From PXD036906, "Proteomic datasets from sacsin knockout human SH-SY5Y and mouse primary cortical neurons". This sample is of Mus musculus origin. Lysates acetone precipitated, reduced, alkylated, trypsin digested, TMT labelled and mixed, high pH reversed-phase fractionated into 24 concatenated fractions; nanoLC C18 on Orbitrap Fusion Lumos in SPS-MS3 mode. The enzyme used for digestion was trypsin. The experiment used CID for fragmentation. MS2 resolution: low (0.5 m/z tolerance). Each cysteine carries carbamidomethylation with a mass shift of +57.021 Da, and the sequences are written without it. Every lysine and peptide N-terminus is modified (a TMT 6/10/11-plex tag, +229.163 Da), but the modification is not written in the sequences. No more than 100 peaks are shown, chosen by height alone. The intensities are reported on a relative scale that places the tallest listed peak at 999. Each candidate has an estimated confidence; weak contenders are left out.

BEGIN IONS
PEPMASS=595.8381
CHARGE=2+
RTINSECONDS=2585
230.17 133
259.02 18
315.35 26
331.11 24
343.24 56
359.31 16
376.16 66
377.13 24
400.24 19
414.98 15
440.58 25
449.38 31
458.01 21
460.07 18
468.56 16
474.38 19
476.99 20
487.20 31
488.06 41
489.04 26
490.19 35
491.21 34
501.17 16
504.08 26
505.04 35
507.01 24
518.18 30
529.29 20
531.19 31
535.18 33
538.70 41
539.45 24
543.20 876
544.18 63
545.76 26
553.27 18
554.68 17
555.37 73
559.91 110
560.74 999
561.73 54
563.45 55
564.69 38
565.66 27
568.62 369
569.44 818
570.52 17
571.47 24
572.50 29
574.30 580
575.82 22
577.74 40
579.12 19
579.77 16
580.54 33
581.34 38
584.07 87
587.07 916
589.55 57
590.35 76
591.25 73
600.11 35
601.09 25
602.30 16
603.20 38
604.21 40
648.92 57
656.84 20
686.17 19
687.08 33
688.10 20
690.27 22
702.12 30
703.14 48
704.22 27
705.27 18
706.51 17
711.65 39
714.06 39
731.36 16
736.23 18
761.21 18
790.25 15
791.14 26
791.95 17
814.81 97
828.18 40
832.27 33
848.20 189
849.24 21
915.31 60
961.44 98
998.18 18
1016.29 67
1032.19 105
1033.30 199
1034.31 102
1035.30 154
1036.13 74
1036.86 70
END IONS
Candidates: {"LGSLNNSTR": "almost certain, 99%"}
Molecular formula: C46[13C]4H88N15[15N]O17; Calculated monoisotopic mass: 1189.6618 Da; Precursor mass error: -0.1 ppm; Matched intensity: 18%; Source protein: Ubiquitin carboxyl-terminal hydrolase 43 (Usp43, Q8BUM9); Residues: 738-746; Measured neutral mass: 1189.662 Da
Interpreted peaks: 230.17 is y4-H2O(2+) | 487.20 is b3 | 587.07 is precursor-H2O(2+) | 600.11 is b4 | 791.14 is y7 | 828.18 is b6 | 848.20 is y8 | 849.24 is y8 M+1 | 915.31 is b7 | 1016.29 is b8